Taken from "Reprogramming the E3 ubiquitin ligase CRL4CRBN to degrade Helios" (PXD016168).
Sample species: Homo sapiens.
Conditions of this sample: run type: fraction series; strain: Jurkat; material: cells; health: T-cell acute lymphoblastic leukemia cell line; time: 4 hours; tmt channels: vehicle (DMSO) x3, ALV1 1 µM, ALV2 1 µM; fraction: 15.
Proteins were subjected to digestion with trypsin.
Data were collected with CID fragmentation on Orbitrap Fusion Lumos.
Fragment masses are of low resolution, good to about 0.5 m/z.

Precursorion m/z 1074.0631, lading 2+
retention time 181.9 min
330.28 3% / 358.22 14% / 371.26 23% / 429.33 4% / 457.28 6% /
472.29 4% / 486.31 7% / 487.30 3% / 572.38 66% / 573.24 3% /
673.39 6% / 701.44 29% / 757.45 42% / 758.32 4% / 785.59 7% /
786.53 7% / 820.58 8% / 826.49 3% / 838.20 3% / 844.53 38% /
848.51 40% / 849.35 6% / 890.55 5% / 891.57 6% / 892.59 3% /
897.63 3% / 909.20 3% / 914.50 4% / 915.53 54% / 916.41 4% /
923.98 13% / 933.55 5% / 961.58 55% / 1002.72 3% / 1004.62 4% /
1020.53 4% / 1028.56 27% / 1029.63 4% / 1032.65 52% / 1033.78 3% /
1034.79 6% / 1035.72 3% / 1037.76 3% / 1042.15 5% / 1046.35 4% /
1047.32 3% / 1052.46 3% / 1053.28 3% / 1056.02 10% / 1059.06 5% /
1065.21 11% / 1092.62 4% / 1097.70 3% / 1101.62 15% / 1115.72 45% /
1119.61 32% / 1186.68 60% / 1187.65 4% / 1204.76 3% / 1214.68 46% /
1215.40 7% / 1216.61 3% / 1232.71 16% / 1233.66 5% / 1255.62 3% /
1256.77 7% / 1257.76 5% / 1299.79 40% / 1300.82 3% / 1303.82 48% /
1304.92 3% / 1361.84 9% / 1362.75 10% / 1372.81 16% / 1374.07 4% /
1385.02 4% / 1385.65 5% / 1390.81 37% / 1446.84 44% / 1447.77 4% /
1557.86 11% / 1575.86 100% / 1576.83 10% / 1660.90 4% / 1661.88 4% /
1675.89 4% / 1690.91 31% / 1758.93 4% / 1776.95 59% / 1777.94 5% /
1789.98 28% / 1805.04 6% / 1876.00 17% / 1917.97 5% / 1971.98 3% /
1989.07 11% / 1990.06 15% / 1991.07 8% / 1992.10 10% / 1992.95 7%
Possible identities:
- [TMT6plex]-QVDEFLASIASPSSDVPR [0.99]
Mods: a TMT 6/10/11-plex tag on the N-terminus
Theoretical neutral mass: 2146.1109 Da
Error: +0.3 ppm
Backbone bonds with an ion: 14 of 17
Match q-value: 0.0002
Protein match: Inositol hexakisphosphate and diphosphoinositol-pentakisphosphate kinase 2 (PPIP5K2, O43314)
Residues: 1142-1159
Observed mass: 2146.112 Da
Order not shown by the fragments: P12-S14, P17-R18
Fragment assignments: 330.28 [a1] | 358.22 [b1] | 371.26 [y3] | 429.33 [a2] | 457.28 [b2] | 486.31 [y4] | 487.30 [y4 iso1] | 572.38 [b3] | 673.39 [a4] | 701.44 [b4] | 757.45 [y7] | 758.32 [y7 iso1] | 820.58 [a5] | 826.49 [y8-H2O] | 844.53 [y8] | 848.51 [b5] | 849.35 [b5 iso1] | 897.63 [y9-H2O] | 915.53 [y9] | 916.41 [y9 iso1] | 933.55 [a6] | 961.58 [b6] | 1004.62 [a7] | 1028.56 [y10] | 1029.63 [y10 iso1] | 1032.65 [b7] | 1033.78 [b7 iso1] | 1065.21 [precursor-H2O++] | 1097.70 [y11-H2O] | 1101.62 [b8-H2O] | 1115.72 [y11] | 1119.61 [b8] | 1186.68 [y12] | 1187.65 [y12 iso1] | 1204.76 [a9] | 1214.68 [b9-H2O] | 1232.71 [b9] | 1233.66 [b9 iso1] | 1299.79 [y13] | 1300.82 [y13 iso1] | 1303.82 [b10] | 1304.92 [b10 iso1] | 1362.75 [a11] | 1372.81 [b11-H2O] | 1390.81 [b11] | 1446.84 [y14] | 1447.77 [y14 iso1] | 1557.86 [b13-NH3 or y15-H2O] | 1575.86 [y15] | 1576.83 [y15 iso1] | 1661.88 [b14] | 1690.91 [y16] | 1758.93 [b15-H2O] | 1776.95 [b15] | 1777.94 [b15 iso1] | 1789.98 [y17] | 1876.00 [b16]